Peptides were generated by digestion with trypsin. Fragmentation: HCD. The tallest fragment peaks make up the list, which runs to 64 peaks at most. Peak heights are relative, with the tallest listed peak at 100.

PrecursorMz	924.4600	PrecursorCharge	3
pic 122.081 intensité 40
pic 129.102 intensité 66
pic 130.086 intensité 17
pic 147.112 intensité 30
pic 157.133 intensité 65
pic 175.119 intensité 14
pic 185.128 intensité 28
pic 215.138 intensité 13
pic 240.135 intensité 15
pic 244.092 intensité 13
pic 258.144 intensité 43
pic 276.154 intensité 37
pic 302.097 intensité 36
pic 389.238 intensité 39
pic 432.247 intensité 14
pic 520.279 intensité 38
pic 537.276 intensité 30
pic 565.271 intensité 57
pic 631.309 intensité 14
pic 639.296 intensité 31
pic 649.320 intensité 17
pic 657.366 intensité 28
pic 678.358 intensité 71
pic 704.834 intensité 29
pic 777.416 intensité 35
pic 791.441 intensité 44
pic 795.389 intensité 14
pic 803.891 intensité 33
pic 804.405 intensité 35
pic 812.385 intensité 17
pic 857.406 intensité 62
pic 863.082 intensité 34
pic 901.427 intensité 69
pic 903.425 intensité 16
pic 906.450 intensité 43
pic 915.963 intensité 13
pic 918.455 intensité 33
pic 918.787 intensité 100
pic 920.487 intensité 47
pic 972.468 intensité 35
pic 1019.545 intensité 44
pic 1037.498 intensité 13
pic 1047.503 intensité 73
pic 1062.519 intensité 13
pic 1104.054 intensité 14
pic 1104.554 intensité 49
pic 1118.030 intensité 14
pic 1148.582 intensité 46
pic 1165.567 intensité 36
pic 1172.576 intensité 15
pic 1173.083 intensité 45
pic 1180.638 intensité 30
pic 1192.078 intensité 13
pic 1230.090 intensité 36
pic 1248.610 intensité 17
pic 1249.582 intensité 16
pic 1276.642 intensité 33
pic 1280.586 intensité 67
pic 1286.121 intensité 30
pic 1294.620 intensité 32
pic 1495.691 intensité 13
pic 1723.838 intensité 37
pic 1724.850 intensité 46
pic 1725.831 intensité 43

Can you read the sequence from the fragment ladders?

Precursor m/z 924.4600, charge 3+, neutral mass 2770.358 Da.

y series read C-terminus first; origin at water plus a proton (19.018):
y1 147.112: +128.094 = K
y2 276.154: +129.042 = E
y3 389.238: +113.084 = L/I
y4 520.279: +131.041 = M
y5 649.320: +129.041 = E
y6 777.416: +128.096 = K
y7 906.450: +129.034 = E
y8 1037.498: +131.048 = M
y9 1165.567: +128.069 = Q
y10 1280.586: +115.019 = D
Whole peptide (MH+) minus the last y ion: 1490.78 = a stretch of undetermined residues

Start at 1.007 (a proton) and follow the b series from the N-terminus:
b2 185.128: +184.121 = a gap, perhaps A + L/I
b? 565.271: +380.143 = a stretch of undetermined residues
b? 678.358: +113.087 = L/I
b? 791.441: +113.083 = L/I
b? 920.487: +129.046 = E
b? 1019.545: +99.058 = V
b? 1148.582: +129.037 = E
b? 1276.642: +128.060 = Q

Across the two ladders, b 1276.642 to the complement of y 1280.586: 215.14 = a gap, perhaps K + S

Together the steps give <184.121><380.143>LLEVEQ<215.14>DQMEKEMLEK, with each open stretch written as its mass. Leu and Ile weigh the same, so both are written L.

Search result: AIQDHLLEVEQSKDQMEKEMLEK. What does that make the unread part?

184.121 Da is AI, whose residues add up to 184.121.
380.143 Da is QDH, whose residues add up to 380.144.
215.14 Da is SK, whose residues add up to 215.127.
Calculated mass 2770.352 Da; observed 2770.358 Da.

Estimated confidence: very strong
Ions assigned:
* 918.787 = p-NH3³⁺
* 1047.503 = y17²⁺
* 678.358 = b6
* 1280.586 = y10
* 129.102 = y1-H2O
* 157.133 = a2
* 565.271 = b5
* 920.487 = b8
* 1148.582 = b10
* 791.441 = b7
* 1019.545 = b9
* 258.144 = y2-H2O
* 906.450 = y7
* 389.238 = y3
* 520.279 = y4
* 276.154 = y2
* 1230.090 = y20²⁺
* 1165.567 = y9
* 777.416 = y6
* 863.082 = y21³⁺
* 1276.642 = b11
* 918.455 = p-H2O³⁺
* 803.891 = b14²⁺
* 537.276 = a5
* 147.112 = y1
* 704.834 = y11²⁺
* 185.128 = b2
* 649.320 = y5
* 1248.610 = b21²⁺
* 130.086 = y1-NH3
* 812.385 = y13²⁺
* 1172.576 = y19²⁺
* 1104.054 = y18²⁺
* 795.389 = b14-NH3²⁺
* 1118.030 = b19-NH3²⁺
* 631.309 = y5-H2O
* 244.092 = internal QD
* 1037.498 = y8
* 1192.078 = b20²⁺
* 1495.691 = y12